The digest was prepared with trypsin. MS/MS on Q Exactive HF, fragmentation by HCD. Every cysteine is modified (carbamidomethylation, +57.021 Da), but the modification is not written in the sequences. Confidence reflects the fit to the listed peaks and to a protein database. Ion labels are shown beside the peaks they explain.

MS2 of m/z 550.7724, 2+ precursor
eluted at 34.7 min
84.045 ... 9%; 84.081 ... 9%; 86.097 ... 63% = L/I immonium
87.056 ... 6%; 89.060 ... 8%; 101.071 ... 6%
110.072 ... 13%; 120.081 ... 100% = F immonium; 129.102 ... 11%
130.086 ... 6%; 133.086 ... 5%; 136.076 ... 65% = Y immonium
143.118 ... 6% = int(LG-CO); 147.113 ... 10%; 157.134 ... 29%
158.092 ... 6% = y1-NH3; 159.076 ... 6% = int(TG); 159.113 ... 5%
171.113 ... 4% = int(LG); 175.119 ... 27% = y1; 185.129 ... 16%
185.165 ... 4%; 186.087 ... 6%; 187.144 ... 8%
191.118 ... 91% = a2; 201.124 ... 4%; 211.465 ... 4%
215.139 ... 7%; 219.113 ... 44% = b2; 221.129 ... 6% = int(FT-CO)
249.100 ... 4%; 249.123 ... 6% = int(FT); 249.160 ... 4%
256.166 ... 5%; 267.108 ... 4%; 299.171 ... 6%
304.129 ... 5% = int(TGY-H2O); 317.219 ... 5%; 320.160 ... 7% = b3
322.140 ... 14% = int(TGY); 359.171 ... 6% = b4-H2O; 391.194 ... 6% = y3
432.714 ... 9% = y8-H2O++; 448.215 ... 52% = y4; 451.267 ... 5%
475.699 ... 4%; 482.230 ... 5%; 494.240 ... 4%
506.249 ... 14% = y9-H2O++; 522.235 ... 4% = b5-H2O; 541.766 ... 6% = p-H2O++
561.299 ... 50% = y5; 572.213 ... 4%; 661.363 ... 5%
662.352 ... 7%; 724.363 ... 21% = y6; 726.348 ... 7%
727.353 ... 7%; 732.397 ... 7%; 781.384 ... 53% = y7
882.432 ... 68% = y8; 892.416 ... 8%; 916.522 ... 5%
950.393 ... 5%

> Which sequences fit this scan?
  AFTGYLGTDR	99%

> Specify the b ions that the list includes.
b2 and b3.